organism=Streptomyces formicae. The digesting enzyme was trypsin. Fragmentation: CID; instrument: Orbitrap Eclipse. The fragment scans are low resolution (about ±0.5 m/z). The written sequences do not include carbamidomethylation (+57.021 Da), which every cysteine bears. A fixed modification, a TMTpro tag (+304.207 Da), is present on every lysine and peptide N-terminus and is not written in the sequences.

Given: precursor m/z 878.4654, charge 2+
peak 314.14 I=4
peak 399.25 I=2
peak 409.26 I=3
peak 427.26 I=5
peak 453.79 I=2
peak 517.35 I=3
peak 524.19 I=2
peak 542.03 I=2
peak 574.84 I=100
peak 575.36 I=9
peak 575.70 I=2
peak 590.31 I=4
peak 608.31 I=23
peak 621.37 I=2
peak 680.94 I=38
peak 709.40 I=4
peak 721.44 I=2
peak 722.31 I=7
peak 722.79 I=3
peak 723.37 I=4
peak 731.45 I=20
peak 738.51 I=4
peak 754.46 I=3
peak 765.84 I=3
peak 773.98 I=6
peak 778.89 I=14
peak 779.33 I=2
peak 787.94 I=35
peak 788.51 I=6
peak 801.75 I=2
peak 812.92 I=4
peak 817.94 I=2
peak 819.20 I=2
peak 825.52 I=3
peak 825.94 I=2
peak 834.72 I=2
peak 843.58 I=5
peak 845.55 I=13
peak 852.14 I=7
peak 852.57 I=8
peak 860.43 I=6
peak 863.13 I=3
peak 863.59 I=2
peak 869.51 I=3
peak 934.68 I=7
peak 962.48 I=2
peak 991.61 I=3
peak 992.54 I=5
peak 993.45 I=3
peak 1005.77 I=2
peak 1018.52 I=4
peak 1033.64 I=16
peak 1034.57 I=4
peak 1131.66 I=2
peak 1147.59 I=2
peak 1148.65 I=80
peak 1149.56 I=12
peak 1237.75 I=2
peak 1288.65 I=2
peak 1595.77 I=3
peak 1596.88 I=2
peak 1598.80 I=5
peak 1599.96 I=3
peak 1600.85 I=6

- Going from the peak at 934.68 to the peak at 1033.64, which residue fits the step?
  The residue matching the gap of 98.96 is valine (V), residue mass 99.07.

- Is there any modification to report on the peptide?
  No, none.

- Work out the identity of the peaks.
  608.31 [y_5]; 1018.52 [y_9]; 1288.65 [y_11 +RN]; 738.51 [b_3 +YRN]; 934.68 [b_5 +PV]; 1033.64 [b_6 +V]; 1148.65 [b_7 +D]; 574.84 [b_7^2]; 680.94 [b_9^2 +PD]; 731.45 [b_10^2 +T]; 787.94 [b_11^2 +L]; 590.31 [y_5-18]; 721.44 [b_3-17]; 1131.66 [b_7-17]; 778.89 [b_11-18^2]; 869.51 [parent-18^2]; 1034.57 [b_6 13C]; 1149.56 [b_7 13C]

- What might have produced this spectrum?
  1. YRNPVVDPDTLY	almost certain

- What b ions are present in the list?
  b3, b5, b6, b7, b9, b10 and b11.

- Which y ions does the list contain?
  y5, y9 and y11.

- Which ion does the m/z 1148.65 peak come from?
  The annotation at m/z 1148.65 is b_7, which stands for the first 7 residues (YRNPVVD), charge 1+.